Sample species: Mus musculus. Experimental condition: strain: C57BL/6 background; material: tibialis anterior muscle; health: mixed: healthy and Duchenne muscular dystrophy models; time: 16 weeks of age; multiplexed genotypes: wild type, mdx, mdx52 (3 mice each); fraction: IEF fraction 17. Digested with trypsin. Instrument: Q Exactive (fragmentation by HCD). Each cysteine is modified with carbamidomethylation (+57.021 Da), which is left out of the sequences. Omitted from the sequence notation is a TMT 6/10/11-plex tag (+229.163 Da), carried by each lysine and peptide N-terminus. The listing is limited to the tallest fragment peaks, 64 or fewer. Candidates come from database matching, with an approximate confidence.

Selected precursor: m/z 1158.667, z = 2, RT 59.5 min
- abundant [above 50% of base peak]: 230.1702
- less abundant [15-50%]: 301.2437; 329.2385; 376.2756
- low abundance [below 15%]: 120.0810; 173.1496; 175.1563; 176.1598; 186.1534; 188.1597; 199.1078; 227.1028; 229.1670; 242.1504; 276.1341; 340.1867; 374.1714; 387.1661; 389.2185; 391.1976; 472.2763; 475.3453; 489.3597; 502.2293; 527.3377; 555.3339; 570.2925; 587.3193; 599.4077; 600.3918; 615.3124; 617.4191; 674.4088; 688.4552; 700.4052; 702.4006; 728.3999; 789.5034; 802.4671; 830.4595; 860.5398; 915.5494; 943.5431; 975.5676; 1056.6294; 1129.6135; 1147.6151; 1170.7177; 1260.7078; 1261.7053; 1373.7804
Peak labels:
376.2756 → y1+
489.3597 → y2+
617.4191 → y3+
688.4552 → y4+
789.5034 → y5+
860.5398 → y6+
975.5676 → y7+
1147.6151 → y9+
1260.7078 → y10+
1373.7804 → y11+
329.2385 → b1+
555.3339 → b3+
702.4006 → b4+
830.4595 → b5+
943.5431 → b6+
1056.6294 → b7+
599.4077 → y3-H2O+
600.3918 → y3-NH3+
1129.6135 → y9-H2O+
301.2437 → a1+
527.3377 → a3+
674.4088 → a4+
802.4671 → a5+
915.5494 → a6+
199.1078 → internal PE-CO
227.1028 → internal PE
242.1504 → internal QL
276.1341 → internal FQ
374.1714 → internal PEF
389.2185 → internal FQL
502.2293 → internal PEFQ
615.3124 → internal PEFQL
728.3999 → internal PEFQLL
120.0810 → imm. F
230.1702 → intact tag
1261.7053 → y10+ isotope
Top hit: VPEFQLLIGDDATAQLK [99%]
Formula: C100[13C]8H176N22[15N]2O31
Share of listed intensity explained: 89%
Bond coverage: 14 of 16
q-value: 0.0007
Protein's organism: Mus musculus
Neutral mass: 2315.319 Da
Stretches of unproven order: P2-E3, G9-D10